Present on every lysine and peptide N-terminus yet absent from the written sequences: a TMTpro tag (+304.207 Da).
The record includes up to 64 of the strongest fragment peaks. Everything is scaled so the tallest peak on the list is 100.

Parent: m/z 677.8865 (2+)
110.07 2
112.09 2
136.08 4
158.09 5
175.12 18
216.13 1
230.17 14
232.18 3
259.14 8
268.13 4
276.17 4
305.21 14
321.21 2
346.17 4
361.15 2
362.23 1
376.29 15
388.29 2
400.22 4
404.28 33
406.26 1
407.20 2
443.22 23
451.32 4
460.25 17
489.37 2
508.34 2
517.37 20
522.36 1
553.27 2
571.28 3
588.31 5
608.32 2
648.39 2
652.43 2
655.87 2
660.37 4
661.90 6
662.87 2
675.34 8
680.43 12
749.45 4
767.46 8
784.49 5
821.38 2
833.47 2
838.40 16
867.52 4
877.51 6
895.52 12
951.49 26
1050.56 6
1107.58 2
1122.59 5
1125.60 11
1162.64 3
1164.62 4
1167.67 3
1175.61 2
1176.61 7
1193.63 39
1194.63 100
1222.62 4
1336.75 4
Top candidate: VIYSQPSTR
How sure: confident, 99%
PTMs: only the fixed ones | Calculated mass: 1353.7577 Da | Intensity explained: 52% | Bond coverage: 7 of 8 | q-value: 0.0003 | Source protein: Junctional adhesion molecule A (F11r, O88792) | Protein positions: 279-287 | Species: Mus musculus | Measured neutral mass: 1353.758 Da | Stretches of unproven order: P6-S7
Fragment assignments: y1 (175.12) | y2 (276.17) | y4 (460.25) | y5 (588.31) | y6 (675.34) | y7 (838.40) | y8 (951.49) | b1 (404.28) | b2 (517.37) | b3 (680.43) | b4 (767.46) | b5 (895.52) | y1-NH3 (158.09) | y2-NH3 (259.14) | y3-NH3 (346.17) | y4-NH3 (443.22) | y5-NH3 (571.28) | y7-NH3 (821.38) | b4-H2O (749.45) | b5-H2O (877.51) | b8-H2O (1162.64) | a1 (376.29) | a2 (489.37) | a3 (652.43) | a5 (867.52) | immonium R-NH3 (112.09) | immonium Y (136.08) | intact tag (305.21)

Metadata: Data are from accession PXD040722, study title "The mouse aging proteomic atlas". The sample material stems from Mus musculus. Sample details: strain: C57BL/6J; genotype: wild type; mixed in run: ages 6, 15, 24 and 30 months. The sample was digested using trypsin. Analysis was carried out on Orbitrap Fusion Lumos.